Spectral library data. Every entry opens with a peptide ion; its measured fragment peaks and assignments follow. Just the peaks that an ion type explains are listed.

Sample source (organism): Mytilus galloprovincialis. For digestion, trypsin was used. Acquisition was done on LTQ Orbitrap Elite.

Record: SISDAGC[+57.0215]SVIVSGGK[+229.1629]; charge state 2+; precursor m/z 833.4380
- 133.04 | 9 <Imm-C(cam)>;
- 173.13 | 52 <a2>;
- 201.12 | 23 <b2>;
- 230.17 | 100 <tag ion>;
- 244.09 | 5 <int DAG>;
- 274.10 | 11 <int SDA>;
- 287.08 | 10 <int GC[+57.0215]S-H2O>;
- 305.09 | 5 <int GC[+57.0215]S>;
- 329.13 | 6 <int C[+57.0215]SV-H2O>;
- 331.12 | 11 <int SDAG>;
- 347.14 | 6 <int C[+57.0215]SV>;
- 376.27 | 20 <y1>;
- 399.26 | 10 <int SVIV>;
- 403.18 | 6 <b4>;
- 416.27 | 5 <y2-NH3>;
- 433.30 | 9 <y2>;
- 456.21 | 5 <b5-H2O>;
- 490.32 | 32 <y3>;
- 559.34 | 36 <y4-H2O>;
- 577.35 | 77 <y4>;
- 676.42 | 62 <y5>;
- 789.50 | 47 <y6>;
- 888.57 | 13 <y7>;
- 975.60 | 14 <y8>;
- 1192.65 | 8 <y10>
Confidence: 99%